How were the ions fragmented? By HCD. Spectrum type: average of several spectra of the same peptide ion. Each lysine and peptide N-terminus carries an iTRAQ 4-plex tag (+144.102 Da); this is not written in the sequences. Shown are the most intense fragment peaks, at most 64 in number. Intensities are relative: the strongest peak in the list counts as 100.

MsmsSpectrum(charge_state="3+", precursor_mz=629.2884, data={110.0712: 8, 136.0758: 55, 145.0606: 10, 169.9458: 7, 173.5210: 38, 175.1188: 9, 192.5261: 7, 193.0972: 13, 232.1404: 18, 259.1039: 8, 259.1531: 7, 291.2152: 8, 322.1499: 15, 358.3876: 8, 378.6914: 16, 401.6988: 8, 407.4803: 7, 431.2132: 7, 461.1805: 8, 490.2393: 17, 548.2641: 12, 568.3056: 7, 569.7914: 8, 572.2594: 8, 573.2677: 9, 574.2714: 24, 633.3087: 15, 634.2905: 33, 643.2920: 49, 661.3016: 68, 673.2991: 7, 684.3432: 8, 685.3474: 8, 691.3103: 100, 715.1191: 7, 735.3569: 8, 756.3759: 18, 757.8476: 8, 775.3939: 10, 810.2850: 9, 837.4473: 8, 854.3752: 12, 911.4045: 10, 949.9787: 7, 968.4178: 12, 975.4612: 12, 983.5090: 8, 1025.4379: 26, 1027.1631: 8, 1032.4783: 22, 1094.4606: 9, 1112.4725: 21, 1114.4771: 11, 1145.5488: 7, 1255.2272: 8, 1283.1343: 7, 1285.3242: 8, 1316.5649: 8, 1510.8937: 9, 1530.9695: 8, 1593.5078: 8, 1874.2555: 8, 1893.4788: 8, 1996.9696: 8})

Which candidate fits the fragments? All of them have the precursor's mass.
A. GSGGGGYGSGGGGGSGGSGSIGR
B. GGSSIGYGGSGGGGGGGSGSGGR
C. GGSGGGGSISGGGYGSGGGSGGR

C
For the b and y ions, the match counts are 3 for A, 5 for B and 15 for C.

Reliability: confident
Labelled peaks: 175.1188 [y1], 232.1404 [y2], 490.2393 [y6], 634.2905 [y8], 691.3103 [y9], 854.3752 [y10], 911.4045 [y11], 968.4178 [y12], 1025.4379 [y13], 1112.4725 [y14], 259.1531 [b2], 574.2714 [b7], 661.3016 [b8], 975.4612 [b12], 1032.4783 [b13], 673.2991 [y9-18], 1094.4606 [y14-18], 643.2920 [b8-18], 756.3759 [b9-18], 633.3087 [a8], 145.0606 [internal-GS], 259.1039 [internal-GSGG], 136.0758 [immonium Y]